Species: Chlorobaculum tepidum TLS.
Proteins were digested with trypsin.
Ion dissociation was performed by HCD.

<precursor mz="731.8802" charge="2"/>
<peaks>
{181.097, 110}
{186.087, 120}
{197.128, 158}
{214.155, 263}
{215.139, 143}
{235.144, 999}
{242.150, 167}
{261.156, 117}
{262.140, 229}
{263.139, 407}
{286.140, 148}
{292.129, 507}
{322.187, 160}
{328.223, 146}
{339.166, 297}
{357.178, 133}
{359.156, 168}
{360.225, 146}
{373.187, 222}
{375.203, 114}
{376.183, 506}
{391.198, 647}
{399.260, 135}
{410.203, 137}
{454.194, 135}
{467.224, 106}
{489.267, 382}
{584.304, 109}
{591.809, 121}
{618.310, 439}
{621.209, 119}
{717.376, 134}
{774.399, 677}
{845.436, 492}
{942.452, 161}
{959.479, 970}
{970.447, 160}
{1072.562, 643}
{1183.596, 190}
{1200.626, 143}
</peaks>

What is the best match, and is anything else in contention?
* VYQINAGVEINDK (confidence 99%)

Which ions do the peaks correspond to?
186.087: internal NA, 214.155: internal QI-28, 235.144: a2, 242.150: internal QI, 262.140: y2, 263.139: b2, 286.140: internal GVE, 292.129: internal YQ, 339.166: internal EIN-18, 357.178: internal EIN, 359.156: y3-17, 373.187: b3-18, 376.183: y3, 391.198: b3, 489.267: y4, 591.809: y11-18^2, 618.310: y5, 717.376: y6, 774.399: y7, 942.452: y9-17, 959.479: y9, 1072.562: y10, 1200.626: y11

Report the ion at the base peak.
m/z 235.144 = a2; the first 2 residues (VY), charge 1+, minus CO.

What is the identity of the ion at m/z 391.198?
That peak, m/z 391.198, is b3: the first 3 residues (VYQ), charge 1+.